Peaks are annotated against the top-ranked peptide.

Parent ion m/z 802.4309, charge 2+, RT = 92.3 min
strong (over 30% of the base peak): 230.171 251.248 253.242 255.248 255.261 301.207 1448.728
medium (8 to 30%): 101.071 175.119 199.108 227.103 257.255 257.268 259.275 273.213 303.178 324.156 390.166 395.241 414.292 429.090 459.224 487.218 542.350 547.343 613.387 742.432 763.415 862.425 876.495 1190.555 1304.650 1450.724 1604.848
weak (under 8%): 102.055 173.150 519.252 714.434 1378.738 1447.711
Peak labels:
m/z 230.171: whole tag
m/z 301.207: b1
m/z 742.432: b5
m/z 273.213: a1
m/z 542.350: b3
m/z 175.119: y1
m/z 303.178: y3
m/z 414.292: b2
m/z 101.071: imm Q
m/z 862.425: y8
m/z 613.387: b4
m/z 1190.555: y11
m/z 519.252: y5
m/z 102.055: imm E
m/z 714.434: a5
Top hit: (tmt)-ALQAELTESEAGR
Chance of being right: 0.99
Mods: a TMT 6/10/11-plex tag on the N-terminus | Molecular formula: C64[13C]4H115N18[15N]O25 | Theoretical neutral mass: 1602.8416 Da | Cleavages seen: 8 of 12 | Source protein: Sepiapterin reductase (A0A3Q2CKN0) | Position in protein: 51-63 | Organism: Cyprinodon variegatus | Stretches of unproven order: L6-E8, S9-E10, A11-G12

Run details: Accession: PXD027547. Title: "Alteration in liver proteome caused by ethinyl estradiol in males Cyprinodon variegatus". Biological source: Cyprinodon variegatus. Sample conditions: run type: fraction series; material: liver; sex: male; TMT mix: 5 ethinyl estradiol 100 ng/L pools and 5 solvent control (DMSO) pools; time: 7 days exposure. Proteins were subjected to digestion with trypsin. The spectra were recorded on LTQ Orbitrap Elite.